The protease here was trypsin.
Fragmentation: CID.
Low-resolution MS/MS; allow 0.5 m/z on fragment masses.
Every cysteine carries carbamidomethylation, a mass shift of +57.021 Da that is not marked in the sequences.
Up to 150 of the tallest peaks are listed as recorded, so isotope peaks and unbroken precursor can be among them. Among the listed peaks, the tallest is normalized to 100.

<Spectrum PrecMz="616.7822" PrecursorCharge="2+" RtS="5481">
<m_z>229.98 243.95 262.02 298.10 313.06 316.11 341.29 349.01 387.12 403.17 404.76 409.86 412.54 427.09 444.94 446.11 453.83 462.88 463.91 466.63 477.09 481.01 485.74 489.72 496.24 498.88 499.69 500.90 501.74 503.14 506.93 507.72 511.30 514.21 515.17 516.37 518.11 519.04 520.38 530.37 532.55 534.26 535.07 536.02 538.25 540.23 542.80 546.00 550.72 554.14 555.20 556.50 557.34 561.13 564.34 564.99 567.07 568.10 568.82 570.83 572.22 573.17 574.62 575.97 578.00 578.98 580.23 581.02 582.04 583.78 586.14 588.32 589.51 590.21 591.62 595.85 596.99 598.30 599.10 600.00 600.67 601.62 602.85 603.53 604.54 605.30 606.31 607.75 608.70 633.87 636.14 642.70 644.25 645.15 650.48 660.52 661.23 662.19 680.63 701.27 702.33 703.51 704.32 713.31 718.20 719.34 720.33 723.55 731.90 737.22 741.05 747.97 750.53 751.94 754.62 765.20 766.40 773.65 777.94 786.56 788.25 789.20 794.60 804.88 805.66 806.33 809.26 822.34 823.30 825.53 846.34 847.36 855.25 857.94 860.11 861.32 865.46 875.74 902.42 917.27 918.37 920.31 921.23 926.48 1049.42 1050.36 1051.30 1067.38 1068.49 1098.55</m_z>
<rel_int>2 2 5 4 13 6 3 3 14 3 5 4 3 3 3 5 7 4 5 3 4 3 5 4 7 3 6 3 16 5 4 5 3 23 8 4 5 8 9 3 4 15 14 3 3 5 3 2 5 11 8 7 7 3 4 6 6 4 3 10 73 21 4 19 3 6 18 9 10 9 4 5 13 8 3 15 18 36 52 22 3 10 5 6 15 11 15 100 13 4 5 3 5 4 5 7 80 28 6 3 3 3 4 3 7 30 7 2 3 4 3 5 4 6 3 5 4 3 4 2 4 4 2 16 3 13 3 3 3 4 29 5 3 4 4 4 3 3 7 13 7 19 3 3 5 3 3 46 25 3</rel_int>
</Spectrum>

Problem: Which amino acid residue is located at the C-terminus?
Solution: Phenylalanine (F)

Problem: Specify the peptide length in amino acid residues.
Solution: The peptide has 11 residues.

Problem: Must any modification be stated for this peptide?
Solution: None to report.

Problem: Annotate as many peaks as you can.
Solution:
| m/z | ion |
|---|---|
| 313.06 | y2 +FF |
| 514.21 | y4 +SN |
| 661.23 | y5 +F |
| 846.34 | y7 +GQ |
| 917.27 | y8 +A |
| 316.11 | b3 +DSL |
| 387.12 | b4 +A |
| 572.22 | b6 +GQ |
| 719.34 | b7 +F |
| 806.33 | b8 +S |
| 920.31 | b9 +N |
| 1067.38 | b10 +F |
| 644.25 | y5-NH3 |
| 298.10 | b3-H2O |
| 554.14 | b6-H2O |
| 701.27 | b7-H2O |
| 1049.42 | b10-H2O |
| 607.75 | parent-H2O 2+ |
| 515.17 | y4 13C |
| 573.17 | b6 13C |
| 662.19 | y5 13C |
| 720.33 | b7 13C |
| 847.36 | y7 13C |
| 918.37 | y8 13C |
| 921.23 | b9 13C |
| 1068.49 | b10 13C |

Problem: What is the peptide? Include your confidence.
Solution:
* DSLAGQFSNFF [0.99]